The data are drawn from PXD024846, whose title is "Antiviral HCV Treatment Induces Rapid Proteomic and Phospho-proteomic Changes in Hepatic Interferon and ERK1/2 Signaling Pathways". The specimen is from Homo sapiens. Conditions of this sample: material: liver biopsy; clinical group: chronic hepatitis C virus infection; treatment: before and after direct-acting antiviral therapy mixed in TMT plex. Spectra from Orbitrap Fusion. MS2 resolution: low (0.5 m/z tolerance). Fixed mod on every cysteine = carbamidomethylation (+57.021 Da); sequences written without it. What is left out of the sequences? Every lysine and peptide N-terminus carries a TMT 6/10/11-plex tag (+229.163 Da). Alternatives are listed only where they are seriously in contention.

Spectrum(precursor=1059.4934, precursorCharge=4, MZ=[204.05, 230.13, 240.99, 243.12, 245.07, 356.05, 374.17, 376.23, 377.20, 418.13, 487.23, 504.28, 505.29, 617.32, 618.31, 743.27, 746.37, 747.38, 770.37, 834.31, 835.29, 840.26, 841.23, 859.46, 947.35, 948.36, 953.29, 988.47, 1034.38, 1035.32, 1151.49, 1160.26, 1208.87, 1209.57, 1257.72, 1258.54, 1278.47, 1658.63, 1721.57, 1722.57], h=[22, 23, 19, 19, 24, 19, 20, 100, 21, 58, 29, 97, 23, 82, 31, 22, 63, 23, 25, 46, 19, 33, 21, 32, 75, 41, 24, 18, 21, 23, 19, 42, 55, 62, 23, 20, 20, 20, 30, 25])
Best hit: none found
Measured neutral mass: 4233.944 Da